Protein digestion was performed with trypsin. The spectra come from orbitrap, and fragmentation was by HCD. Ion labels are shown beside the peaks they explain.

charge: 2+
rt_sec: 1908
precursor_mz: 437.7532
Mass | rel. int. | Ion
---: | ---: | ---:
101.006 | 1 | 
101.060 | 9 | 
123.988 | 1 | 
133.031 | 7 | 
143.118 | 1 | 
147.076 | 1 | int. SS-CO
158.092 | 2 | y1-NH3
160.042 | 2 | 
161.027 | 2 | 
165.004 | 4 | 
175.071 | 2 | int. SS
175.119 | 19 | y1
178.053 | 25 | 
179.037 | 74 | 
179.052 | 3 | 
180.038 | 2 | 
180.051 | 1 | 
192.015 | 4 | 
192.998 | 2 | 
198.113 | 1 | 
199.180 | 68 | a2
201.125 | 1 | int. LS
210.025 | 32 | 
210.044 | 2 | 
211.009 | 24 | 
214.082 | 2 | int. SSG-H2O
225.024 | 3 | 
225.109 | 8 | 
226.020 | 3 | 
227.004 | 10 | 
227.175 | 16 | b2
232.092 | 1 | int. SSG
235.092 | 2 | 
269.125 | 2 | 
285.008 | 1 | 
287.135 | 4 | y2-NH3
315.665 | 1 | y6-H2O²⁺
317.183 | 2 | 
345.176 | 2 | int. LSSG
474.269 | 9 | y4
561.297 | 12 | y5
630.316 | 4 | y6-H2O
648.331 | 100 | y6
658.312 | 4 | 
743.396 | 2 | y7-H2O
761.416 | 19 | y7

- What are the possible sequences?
  LLSSGLER (good, 90%)

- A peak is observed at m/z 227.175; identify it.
  m/z: 227.175 | Ion: b2 | Description: the first 2 residues (LL), charge 1+

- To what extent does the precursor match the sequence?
  The m/z should be 437.7533 in theory, so the error is -0.2 ppm.

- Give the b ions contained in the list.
  b2.

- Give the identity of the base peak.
  Ion: y6. m/z: 648.331. Corresponds to the last 6 residues (SSGLER), charge 1+.